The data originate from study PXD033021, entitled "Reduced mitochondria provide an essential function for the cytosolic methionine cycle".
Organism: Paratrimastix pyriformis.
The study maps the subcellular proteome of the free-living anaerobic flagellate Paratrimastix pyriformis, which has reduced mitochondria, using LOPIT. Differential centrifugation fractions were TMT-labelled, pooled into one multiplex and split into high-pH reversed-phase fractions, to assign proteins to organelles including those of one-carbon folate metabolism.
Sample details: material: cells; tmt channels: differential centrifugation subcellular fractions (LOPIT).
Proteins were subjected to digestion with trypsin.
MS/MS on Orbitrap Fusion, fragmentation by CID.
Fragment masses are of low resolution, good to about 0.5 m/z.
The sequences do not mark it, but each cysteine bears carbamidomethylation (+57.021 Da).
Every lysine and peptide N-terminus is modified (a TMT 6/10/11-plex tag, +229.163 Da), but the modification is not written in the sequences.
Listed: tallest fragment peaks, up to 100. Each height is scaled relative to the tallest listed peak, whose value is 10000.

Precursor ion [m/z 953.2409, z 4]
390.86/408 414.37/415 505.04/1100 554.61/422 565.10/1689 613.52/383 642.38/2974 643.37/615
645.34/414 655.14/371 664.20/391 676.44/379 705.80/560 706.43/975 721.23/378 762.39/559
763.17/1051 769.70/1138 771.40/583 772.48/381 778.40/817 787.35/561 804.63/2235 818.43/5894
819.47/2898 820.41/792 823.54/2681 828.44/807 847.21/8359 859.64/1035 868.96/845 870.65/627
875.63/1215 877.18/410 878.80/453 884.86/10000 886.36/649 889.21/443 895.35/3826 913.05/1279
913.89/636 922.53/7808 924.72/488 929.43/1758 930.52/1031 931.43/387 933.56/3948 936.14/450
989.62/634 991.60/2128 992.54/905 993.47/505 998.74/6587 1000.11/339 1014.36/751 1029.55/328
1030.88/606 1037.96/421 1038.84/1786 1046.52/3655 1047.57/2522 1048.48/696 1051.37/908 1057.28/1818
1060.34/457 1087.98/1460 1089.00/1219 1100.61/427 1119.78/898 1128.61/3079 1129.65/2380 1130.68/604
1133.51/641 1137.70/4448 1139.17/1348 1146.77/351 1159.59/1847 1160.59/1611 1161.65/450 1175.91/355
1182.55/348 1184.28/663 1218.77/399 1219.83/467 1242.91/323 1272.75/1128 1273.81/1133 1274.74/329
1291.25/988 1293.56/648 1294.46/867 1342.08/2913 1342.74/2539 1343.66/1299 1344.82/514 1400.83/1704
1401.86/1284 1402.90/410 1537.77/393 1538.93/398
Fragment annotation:
* 818.43 = y7
* 1046.52 = y9
* 1159.59 = y10
* 1272.75 = y11
* 1400.83 = y13
* 1537.77 = y14
* 769.70 = y14^2
* 1342.08 = y24^2
* 1057.28 = y28^3
* 414.37 = b2
* 642.38 = b4
* 771.40 = b5
* 828.44 = b6
* 991.60 = b7
* 565.10 = b8^2
* 1087.98 = b17^2
* 847.21 = b21^3
* 884.86 = b22^3
* 922.53 = b23^3
* 929.43 = y8-H2O
* 1119.78 = y20-H2O^2
* 1100.61 = a8
* 859.64 = b13^2 or y16-H2O^2
* 1128.61 = b8 or y20^2
* 643.37 = b4+i
* 819.47 = y7+i
* 930.52 = y8-H2O+i
* 992.54 = b7+i
* 1047.57 = y9+i
* 1160.59 = y10+i
* 1273.81 = y11+i
* 1401.86 = y13+i
* 1538.93 = y14+i
Proposed peptides:
1. ALIDEGYHPPTMYFPLVVHGALLVEPSENESR | firm
PTMs: only the fixed ones; Chemical formula: C171[13C]4H266N41[15N]O51S; Bond coverage: 13 of 31; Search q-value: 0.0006; Measured neutral mass: 3808.934 Da; Order not shown by the fragments: A1-L2, I3-D4, P9-V17, G20-A21, V24-E25, P26-R32